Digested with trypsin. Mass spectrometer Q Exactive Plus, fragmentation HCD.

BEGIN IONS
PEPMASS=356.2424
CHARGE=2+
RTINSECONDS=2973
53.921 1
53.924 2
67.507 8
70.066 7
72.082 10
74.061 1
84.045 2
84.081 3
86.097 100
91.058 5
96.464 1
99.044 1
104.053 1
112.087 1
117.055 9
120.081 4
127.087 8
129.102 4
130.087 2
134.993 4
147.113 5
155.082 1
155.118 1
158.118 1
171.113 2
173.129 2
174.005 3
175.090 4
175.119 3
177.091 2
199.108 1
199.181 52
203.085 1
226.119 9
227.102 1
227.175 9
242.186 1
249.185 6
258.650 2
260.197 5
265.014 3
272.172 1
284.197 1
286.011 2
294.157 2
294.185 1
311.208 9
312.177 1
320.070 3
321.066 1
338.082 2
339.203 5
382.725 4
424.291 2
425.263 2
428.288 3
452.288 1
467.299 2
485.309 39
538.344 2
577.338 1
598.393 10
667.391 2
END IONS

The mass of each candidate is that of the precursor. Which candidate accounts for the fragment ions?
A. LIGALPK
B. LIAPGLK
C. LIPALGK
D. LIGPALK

Choice D, LIGPALK. Looking at matched b and y ions, we get 6 for A, 6 for B, 4 for C and 8 for D.

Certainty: 95%
Annotation:
- imm. P, 70.07
- imm. K-NH3, 84.08
- imm. L/I, 86.10
- int GP-CO, 127.09
- y1-H2O, 129.10
- y1-NH3, 130.09
- y1, 147.11
- int GP, 155.08
- int IG, 171.11
- a2, 199.18
- int GPA, 226.12
- b2, 227.18
- y2-H2O, 242.19
- y2, 260.20
- b3, 284.20
- int IGPA, 339.20
- a5, 424.29
- y4, 428.29
- b5, 452.29
- y5, 485.31
- y6, 598.39